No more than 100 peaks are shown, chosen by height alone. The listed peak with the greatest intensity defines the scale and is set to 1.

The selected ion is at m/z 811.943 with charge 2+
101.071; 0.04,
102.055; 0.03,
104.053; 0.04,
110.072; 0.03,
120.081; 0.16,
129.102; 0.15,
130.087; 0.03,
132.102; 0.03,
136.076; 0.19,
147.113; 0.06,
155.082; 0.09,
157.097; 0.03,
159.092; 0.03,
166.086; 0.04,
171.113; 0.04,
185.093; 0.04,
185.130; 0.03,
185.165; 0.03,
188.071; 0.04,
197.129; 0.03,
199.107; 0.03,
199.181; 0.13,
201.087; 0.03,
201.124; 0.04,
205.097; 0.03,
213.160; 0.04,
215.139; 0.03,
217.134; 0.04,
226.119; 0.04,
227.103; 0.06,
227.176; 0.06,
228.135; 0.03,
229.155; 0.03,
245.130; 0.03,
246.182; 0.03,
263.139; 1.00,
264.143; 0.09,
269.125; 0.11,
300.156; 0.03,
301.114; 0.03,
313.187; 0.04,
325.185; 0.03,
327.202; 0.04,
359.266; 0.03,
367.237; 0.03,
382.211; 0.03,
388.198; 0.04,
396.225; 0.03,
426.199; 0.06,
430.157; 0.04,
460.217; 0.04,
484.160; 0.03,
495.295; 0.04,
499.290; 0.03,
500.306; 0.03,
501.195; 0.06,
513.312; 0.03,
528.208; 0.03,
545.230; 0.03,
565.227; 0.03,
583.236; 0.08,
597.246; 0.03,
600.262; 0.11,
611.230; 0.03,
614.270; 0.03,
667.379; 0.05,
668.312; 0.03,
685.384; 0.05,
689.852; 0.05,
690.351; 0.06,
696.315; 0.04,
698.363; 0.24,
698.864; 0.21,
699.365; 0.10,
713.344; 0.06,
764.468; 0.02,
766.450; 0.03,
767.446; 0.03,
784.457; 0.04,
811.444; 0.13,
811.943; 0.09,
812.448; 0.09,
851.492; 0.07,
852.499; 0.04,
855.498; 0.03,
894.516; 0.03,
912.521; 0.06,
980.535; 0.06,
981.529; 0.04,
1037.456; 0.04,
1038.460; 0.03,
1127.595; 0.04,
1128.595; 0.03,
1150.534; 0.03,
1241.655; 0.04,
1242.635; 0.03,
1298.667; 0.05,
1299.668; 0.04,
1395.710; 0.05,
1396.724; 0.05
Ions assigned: 166.086 [y1 +F]; 263.139 [y2 +P]; 426.199 [y3 +Y]; 185.130 [b2 +IA]; 313.187 [b3 +Q]; 513.312 [b5 +TV]; 685.384 [b7 +TA]; 784.457 [b8 +V]; 855.498 [b9 +A]; 912.521 [b10 +G]; 245.130 [y2-H2O]; 396.225 [b4-H2O]; 495.295 [b5-H2O]; 667.379 [b7-H2O]; 766.450 [b8-H2O]; 894.516 [b10-H2O]; 811.943 [prec^2+]; 228.135 [int(VAG)]; 327.202 [int(VAGV)]; 101.071 [imm(Q)]; 120.081 [imm(F)]; 136.076 [imm(Y)]; 264.143 [y2 iso1]; 767.446 [b8-H2O iso1]; 812.448 [prec^2+ iso1]
Possible peptides: {"IAQTVTAVAGVVSYPF": "99%"}
Mods: none
Chemical formula: C76H119N17O22
Calculated monoisotopic mass: 1621.8716 Da
Matched intensity: 38%
Bond coverage: 10 of 15
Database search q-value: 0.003
Specificity: one end was not made by the enzyme
Residues whose order the peaks leave open: I1-A2, T4-V5, T6-A7, V11-S13

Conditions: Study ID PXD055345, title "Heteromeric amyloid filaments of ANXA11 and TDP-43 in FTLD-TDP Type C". Sample source (organism): Homo sapiens. The sample: material: prefrontal cortex, sarkosyl-insoluble filament extract; clinical group: FTLD-TDP type C; extract: sarkosyl-insoluble, chymotrypsin digest; fraction: 3. Proteolysis was carried out with chymotrypsin. Note that the data were acquired on Q Exactive Plus with HCD fragmentation.